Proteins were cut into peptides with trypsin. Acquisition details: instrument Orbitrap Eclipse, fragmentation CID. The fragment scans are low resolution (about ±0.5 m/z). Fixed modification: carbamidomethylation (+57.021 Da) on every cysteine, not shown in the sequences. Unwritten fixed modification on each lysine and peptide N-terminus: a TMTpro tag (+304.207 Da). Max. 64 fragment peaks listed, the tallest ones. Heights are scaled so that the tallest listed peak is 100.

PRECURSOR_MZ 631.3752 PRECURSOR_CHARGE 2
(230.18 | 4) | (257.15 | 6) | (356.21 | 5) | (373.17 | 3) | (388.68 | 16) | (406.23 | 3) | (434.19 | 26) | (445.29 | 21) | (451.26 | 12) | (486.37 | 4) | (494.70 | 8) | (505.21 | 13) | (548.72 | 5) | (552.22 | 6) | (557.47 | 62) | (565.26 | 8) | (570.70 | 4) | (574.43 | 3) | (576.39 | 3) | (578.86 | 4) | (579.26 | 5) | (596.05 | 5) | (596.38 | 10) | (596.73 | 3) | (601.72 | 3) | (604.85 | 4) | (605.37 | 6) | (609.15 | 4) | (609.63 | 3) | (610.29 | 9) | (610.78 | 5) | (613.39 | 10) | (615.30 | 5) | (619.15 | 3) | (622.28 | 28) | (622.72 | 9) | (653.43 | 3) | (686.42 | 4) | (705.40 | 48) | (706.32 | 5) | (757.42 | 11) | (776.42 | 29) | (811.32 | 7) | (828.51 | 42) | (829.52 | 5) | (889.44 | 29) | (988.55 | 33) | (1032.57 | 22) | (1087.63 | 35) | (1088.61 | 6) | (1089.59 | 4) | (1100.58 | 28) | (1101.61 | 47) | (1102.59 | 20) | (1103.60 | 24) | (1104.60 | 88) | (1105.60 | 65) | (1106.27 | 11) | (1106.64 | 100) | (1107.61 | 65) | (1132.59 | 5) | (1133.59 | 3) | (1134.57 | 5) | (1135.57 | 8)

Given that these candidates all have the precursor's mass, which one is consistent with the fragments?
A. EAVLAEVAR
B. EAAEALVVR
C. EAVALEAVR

B: EAAEALVVR. Matched b and y ions stand at 6 for A, 14 for B and 7 for C.

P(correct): 0.99
Peak identities: y2-17 at 257.15 | y3-17 at 356.21 | y3 at 373.17 | a1 at 406.23 | b1 at 434.19 | y4 at 486.37 | b2 at 505.21 | y5 at 557.47 | b3 at 576.39 | parent-18^2+ at 622.28 | y6 at 686.42 | b4 at 705.40 | b4 M+1 at 706.32 | y7 at 757.42 | b5 at 776.42 | y8 at 828.51 | y8 M+1 at 829.52 | b6 at 889.44 | b7 at 988.55 | b8 at 1087.63 | b8 M+1 at 1088.61